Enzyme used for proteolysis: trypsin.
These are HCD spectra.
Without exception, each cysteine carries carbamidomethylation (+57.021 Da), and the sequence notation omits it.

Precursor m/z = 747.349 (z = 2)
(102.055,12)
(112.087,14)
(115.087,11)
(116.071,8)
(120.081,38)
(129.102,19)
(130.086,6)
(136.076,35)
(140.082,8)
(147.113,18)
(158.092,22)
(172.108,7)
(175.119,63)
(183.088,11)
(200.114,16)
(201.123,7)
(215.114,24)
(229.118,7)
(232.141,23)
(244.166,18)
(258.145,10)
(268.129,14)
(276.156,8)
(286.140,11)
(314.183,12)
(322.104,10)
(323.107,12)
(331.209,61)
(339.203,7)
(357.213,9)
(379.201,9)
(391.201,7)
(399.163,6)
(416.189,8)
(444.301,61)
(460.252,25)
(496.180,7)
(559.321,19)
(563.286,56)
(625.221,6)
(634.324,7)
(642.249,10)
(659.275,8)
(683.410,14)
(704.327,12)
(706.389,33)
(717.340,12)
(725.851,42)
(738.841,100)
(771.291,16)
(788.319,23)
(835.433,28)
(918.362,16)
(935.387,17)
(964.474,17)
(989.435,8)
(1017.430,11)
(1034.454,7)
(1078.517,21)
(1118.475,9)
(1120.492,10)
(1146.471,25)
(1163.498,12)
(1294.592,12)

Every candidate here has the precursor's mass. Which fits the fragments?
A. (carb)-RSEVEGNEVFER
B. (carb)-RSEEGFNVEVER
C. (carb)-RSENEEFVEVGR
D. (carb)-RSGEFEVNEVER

Candidate C. How many b and y ions does each candidate match? 5 for A, 5 for B, 17 for C and 3 for D.

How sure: 99%
Marked peaks: 175.119 [y1], 232.141 [y2], 331.209 [y3], 460.252 [y4], 559.321 [y5], 706.389 [y6], 835.433 [y7], 964.474 [y8], 1078.517 [y9], 1294.592 [y11], 200.114 [b1], 416.189 [b3], 659.275 [b5], 788.319 [b6], 935.387 [b7], 1034.454 [b8], 1163.498 [b9], 158.092 [y1-NH3], 215.114 [y2-NH3], 314.183 [y3-NH3], 399.163 [b3-NH3], 642.249 [b5-NH3], 771.291 [b6-NH3], 918.362 [b7-NH3], 1017.430 [b8-NH3], 1146.471 [b9-NH3], 738.841 [precursor-NH3^2], 201.123 [internal-VE-CO], 229.118 [internal-VE], 268.129 [internal-EVG-H2O], 286.140 [internal-EVG], 102.055 [imm(E)], 112.087 [imm(R-NH3)], 120.081 [imm(F)]